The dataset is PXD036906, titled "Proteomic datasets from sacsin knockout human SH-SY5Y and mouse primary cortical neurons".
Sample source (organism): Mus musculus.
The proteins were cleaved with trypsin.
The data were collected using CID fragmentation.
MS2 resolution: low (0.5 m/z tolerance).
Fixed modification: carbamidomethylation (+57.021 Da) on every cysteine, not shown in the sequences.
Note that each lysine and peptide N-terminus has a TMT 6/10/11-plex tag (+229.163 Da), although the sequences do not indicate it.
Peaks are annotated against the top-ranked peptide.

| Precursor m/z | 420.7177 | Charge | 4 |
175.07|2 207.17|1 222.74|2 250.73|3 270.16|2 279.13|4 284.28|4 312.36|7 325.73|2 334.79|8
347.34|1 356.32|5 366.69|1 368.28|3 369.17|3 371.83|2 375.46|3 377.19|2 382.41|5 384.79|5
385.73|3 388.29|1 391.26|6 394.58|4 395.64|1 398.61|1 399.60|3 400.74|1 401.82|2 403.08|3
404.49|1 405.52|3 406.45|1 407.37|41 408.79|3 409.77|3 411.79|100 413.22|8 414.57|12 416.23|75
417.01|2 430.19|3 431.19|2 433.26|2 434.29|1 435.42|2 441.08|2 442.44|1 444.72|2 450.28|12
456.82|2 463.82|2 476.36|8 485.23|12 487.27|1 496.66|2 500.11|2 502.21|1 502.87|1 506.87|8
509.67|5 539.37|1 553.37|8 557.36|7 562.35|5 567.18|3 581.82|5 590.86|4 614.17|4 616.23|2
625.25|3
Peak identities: 413.22 -> y3 | 450.28 -> y9^2+ | 430.19 -> b2 | 485.23 -> b7^2+ | 411.79 -> y12-H2O^3+ | 476.36 -> b7-H2O^2+ | 553.37 -> b9-H2O^2+ | 416.23 -> precursor-H2O^4+
Top hit: AEHTLMGPGGSTHR
How sure: 99%
Modified residues: only the fixed ones | Elemental formula: C67[13C]4H115N22[15N]O22S | Error: +0.3 ppm | Share of listed intensity explained: 50% | Cleavages seen: 4 of 13 | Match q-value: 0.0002 | Protein's organism: Mus musculus